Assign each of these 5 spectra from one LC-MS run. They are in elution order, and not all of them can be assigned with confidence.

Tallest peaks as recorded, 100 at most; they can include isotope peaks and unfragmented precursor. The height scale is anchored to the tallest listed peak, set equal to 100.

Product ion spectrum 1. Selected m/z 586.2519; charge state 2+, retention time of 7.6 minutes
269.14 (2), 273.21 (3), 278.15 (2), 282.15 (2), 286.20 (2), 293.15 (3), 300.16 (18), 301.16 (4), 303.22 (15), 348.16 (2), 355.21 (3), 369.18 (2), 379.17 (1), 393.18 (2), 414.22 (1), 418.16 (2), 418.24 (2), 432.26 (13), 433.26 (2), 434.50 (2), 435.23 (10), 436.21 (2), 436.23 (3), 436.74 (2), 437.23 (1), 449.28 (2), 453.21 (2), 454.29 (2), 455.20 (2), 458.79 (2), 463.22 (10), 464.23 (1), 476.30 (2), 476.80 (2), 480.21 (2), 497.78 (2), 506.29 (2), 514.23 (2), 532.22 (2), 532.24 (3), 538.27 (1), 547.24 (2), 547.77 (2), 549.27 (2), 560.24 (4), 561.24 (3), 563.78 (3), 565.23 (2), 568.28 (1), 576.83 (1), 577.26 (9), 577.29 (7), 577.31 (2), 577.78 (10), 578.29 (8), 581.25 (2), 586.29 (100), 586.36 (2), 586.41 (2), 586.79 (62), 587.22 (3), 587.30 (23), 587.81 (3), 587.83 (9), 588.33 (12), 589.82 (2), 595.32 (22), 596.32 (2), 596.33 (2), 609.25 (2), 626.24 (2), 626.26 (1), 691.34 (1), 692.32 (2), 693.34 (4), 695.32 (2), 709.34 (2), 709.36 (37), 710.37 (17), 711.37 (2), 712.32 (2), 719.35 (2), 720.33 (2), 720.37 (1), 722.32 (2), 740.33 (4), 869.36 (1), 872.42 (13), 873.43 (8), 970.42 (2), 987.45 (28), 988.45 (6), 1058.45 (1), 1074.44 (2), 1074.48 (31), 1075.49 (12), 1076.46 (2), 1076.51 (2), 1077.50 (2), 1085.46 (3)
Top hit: PSDYNYEQR
Confidence in the match: near certain, 99%
Modifications: none | Precursor mass error: -4.2 ppm | Protein's organism: Saccharomyces cerevisiae
Fragment assignments:
y5 709.36
y8 1074.48
y7 987.45
y4 595.32
b3 300.16
y5+i 710.37
y2 303.22
y3 432.26
y6 872.42
y8+i 1075.49
b4 463.22
a4 435.23
y6+i 873.43
y7+i 988.45
b6 740.33
b5-NH3 560.24
y7-NH3 970.42
b3-H2O 282.15
b6-H2O 722.32
y5-NH3 692.32
y4+i 596.32
y3+i 433.26
y2-NH3 286.20
b4+i 464.23
y3-H2O 414.22
y5-H2O 691.34
b7 869.36

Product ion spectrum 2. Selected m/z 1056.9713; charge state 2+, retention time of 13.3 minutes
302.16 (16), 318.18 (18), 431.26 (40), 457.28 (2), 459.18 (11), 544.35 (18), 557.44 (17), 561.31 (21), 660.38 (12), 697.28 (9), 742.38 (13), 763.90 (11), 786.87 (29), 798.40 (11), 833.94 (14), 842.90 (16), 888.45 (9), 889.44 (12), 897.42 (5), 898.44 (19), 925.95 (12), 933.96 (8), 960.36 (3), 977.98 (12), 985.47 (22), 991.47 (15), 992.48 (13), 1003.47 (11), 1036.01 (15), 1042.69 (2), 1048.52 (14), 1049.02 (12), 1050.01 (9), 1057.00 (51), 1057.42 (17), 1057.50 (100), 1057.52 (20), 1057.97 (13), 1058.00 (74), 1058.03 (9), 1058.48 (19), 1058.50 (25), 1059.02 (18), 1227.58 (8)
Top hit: TLTDEHEADVNNDDIIANN
Confidence in the match: likely, 75%
Not ruled out: something else - long shot, 25%
Fragment assignments:
y4 or b4 431.26
b16^2 898.44
y5 544.35
y3 318.18
a7 798.40
y8 888.45
b6 697.28
b17^2 933.96
b8 897.42

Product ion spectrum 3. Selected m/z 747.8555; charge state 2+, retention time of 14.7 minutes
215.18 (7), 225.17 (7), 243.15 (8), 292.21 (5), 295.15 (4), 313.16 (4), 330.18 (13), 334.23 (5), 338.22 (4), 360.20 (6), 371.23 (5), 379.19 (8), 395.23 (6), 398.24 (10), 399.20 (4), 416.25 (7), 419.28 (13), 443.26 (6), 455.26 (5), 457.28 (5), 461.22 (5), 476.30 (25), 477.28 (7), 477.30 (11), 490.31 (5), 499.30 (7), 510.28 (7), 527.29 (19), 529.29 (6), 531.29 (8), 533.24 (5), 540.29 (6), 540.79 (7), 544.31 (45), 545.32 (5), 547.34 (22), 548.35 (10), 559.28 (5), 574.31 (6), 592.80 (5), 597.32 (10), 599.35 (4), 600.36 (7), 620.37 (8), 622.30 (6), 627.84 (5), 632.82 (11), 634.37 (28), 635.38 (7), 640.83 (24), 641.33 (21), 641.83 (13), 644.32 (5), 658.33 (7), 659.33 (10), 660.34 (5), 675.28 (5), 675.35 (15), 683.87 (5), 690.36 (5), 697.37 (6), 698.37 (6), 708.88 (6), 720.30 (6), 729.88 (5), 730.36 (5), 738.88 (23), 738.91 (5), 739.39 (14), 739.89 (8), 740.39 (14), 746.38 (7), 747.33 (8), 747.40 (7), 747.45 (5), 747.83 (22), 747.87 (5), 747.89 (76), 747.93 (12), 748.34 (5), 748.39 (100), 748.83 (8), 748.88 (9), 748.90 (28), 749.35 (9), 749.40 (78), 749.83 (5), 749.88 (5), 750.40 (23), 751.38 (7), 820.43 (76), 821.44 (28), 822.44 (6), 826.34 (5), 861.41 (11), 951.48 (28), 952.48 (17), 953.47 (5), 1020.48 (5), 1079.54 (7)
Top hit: TLSNQMADSAGLMR
Confidence in the match: near certain, 99%
Modifications: none | Precursor mass error: -0.1 ppm | Protein's organism: Saccharomyces cerevisiae
Fragment assignments:
y8 820.43
b5 544.31
y6 634.37
y9 951.48
y8+i 821.44
y4 476.30
y12^2 640.83
prec-H2O^2 738.88
y5 547.34
b5-NH3 527.29
y9+i 952.48
b6 675.35
y3 419.28
b8 861.41
y5+i 548.35
b4-H2O 398.24
y11^2 597.32
y4+i 477.28
y6+i 635.38
b4 416.25
y10 1079.54
b2 215.18
b6-NH3 658.33
y5-H2O 529.29
y13^2 697.37
y10^2 540.29
b5+i 545.32

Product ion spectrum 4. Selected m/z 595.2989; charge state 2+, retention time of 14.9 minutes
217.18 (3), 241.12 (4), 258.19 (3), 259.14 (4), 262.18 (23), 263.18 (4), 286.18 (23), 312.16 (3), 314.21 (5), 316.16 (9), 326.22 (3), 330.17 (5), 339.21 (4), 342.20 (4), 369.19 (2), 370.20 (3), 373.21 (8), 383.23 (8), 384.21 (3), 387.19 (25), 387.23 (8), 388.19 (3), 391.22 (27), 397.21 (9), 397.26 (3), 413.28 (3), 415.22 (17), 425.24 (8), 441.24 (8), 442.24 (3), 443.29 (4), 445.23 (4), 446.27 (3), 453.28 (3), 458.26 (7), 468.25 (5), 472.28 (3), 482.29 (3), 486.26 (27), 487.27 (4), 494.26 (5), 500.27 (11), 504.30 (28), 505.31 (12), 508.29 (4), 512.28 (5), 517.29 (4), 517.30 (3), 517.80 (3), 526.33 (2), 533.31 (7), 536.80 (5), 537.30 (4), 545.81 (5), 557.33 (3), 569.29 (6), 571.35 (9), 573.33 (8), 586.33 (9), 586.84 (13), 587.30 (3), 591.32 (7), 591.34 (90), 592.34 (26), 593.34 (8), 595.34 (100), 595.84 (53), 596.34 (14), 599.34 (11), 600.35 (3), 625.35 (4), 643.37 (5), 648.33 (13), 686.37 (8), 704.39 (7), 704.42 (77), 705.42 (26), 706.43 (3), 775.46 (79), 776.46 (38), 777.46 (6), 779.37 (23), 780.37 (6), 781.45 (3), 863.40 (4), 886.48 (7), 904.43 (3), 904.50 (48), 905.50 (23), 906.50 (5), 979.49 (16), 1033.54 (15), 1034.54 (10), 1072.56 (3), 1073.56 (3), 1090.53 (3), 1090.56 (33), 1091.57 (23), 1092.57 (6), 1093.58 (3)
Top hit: VGEEALSIEDK
Confidence in the match: near certain, 99%
Modifications: none | Precursor mass error: -3.5 ppm | Protein's organism: Saccharomyces cerevisiae
Fragment assignments:
y5 591.34
y7 775.46
y6 704.42
y8 904.50
y7+i 776.46
y10 1090.56
y4 504.30
b5 486.26
y3 391.22
y6+i 705.42
y5+i 592.34
a4 387.19
y8+i 905.50
y10+i 1091.57
b3 286.18
y2 262.18
b4 415.22
y9 1033.54
y4+i 505.31
b6 599.34
y9+i 1034.54
prec-H2O^2 586.33
b4-H2O 397.21
a6 571.35
y3-H2O 373.21
b7 686.37
y5-H2O 573.33
y8-H2O 886.48
a5 458.26
b5-H2O 468.25
a3 258.19
b6+i 600.35
y10-NH3 1073.56
y10-H2O 1072.56

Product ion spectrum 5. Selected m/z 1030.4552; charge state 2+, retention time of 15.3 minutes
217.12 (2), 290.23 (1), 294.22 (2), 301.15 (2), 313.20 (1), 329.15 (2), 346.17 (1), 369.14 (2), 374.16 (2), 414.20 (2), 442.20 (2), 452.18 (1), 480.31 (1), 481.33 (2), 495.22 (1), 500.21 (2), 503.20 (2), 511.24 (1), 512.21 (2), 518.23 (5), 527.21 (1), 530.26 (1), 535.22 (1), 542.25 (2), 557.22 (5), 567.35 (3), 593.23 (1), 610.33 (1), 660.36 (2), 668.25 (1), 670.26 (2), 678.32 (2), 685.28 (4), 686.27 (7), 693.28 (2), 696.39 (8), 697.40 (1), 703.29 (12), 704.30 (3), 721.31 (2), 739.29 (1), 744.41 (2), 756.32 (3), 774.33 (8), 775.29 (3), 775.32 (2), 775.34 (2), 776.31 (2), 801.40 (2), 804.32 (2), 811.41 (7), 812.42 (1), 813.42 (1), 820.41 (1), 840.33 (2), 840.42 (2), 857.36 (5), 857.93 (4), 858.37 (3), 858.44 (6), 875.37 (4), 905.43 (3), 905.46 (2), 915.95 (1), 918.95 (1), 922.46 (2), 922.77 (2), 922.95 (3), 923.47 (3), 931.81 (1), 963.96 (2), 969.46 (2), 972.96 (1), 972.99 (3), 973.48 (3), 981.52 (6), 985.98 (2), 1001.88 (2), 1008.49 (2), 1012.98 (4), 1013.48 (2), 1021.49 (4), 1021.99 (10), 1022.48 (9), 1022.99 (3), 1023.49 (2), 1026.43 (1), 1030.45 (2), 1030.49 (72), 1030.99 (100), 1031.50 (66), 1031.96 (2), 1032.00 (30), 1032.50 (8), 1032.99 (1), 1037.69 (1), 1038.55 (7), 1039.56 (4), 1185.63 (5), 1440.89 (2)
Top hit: DTENGGEATFGGIDESK[+58.0055]FK
Confidence in the match: likely, 75%
Not ruled out: something else - long shot, 25%
Fragment assignments:
b7 703.29
b10 1022.48
y5 696.39
b8 774.33
y9 1038.55
b7-NH3 686.27
y6 811.41
y8 981.52
b6-NH3 557.22
y10 1185.63
b9-H2O 857.36
b7-H2O 685.28
prec-H2O^2 1021.49
b9 875.37
y9+i 1039.56
y16^2 857.93
b8-H2O 756.32
y4 567.35
y18^2 972.99
b7+i 704.30
b8+i 775.29
b2 217.12
b5-NH3 500.21
y2 294.22
y17^2 922.46
b4-H2O 442.20
y5+i 697.40
y6+i 812.42
b3 346.17
y3 480.31

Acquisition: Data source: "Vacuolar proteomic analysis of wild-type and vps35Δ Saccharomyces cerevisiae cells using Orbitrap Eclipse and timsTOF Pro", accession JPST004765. The sample is from Saccharomyces cerevisiae. Cleavage enzyme: trypsin. The fragment scans are low resolution (about ±0.5 m/z).